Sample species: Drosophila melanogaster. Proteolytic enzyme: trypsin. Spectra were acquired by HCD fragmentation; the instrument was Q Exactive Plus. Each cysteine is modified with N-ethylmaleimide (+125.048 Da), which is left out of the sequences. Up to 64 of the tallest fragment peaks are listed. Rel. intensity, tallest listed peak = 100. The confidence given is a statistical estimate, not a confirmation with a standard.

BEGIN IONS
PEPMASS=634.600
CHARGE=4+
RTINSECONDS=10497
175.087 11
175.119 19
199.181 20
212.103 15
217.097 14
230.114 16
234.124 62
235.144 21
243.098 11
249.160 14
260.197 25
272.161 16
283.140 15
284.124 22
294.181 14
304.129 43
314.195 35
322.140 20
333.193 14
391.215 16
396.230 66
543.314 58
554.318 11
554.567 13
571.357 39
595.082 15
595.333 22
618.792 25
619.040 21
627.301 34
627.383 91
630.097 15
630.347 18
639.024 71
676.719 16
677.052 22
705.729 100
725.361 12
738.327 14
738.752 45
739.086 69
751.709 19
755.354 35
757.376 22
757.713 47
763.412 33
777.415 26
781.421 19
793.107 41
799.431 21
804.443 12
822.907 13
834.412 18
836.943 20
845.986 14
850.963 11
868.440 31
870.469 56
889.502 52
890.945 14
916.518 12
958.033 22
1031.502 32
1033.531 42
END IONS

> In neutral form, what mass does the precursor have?
2534.371 Da, which is the difference m/z − 1.00728 multiplied by 4.

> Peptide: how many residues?
22 residues in total.

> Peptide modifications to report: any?
Modifications to report: none.

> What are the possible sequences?
GTYVSIHSSGFRDFLLKPEILR
Conf.: high, 99%
Lower-ranked matches: none close

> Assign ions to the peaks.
[(175.119, "y1"), (304.129, "b3-H2O"), (314.195, "y5^2"), (322.140, "b3"), (554.318, "y19^4"), (554.567, "y19^4+i"), (595.082, "y20^4"), (595.333, "y20^4+i"), (627.383, "y5"), (630.097, "precursor-H2O^4"), (630.347, "precursor-NH3^4"), (639.024, "y16^3"), (676.719, "y17^3"), (677.052, "y17^3+i"), (705.729, "y18^3"), (738.752, "y19^3"), (739.086, "y19^3+i"), (793.107, "y20^3"), (834.412, "b15^2"), (845.986, "y14^2"), (889.502, "y15^2"), (958.033, "y16^2")]